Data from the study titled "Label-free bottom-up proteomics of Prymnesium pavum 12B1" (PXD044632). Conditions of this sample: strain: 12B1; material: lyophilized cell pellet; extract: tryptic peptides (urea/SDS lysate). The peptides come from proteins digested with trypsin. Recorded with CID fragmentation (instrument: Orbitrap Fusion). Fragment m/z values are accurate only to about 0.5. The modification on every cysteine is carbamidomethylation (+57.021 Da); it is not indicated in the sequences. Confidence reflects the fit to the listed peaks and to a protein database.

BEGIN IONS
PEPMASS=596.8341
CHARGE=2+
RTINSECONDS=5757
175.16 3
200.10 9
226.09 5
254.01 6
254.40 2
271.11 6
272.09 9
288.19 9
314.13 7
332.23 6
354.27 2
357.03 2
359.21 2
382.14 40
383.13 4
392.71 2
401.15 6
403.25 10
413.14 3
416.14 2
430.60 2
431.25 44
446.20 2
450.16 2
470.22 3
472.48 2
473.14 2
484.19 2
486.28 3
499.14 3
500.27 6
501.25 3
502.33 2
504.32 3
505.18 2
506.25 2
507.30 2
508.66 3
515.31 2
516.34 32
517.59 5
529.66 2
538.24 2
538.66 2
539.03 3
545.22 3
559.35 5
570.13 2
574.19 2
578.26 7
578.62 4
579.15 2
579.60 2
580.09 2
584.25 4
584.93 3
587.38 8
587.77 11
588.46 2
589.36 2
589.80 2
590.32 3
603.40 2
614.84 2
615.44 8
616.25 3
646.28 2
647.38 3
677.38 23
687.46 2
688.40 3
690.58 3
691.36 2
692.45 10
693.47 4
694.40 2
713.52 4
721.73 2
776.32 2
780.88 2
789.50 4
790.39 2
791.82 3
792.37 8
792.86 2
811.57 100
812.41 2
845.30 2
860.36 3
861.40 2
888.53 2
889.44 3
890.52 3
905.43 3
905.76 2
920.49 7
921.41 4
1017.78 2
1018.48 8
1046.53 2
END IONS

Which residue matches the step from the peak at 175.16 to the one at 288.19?
Observed 113.03, residue mass 113.08, matched to leucine or isoleucine (L/I).

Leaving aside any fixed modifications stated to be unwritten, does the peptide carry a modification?
Yes. Modification entry: cyclisation to pyroglutamate on the N-terminus.

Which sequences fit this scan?
(-17.03)-QAAQPVVDLIR
Probability: 0.99

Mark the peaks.
175.16: y1, 226.09: a3, 254.01: b3, 288.19: y2, 382.14: b4, 383.13: b4 iso1, 516.34: y4, 578.26: b6, 587.77: p-H2O++, 615.44: y5, 616.25: y5 iso1, 677.38: b7, 792.37: b8, 811.57: y7, 812.41: y7 iso1, 888.53: b9-NH3, 905.43: b9, 1018.48: b10

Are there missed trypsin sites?
No.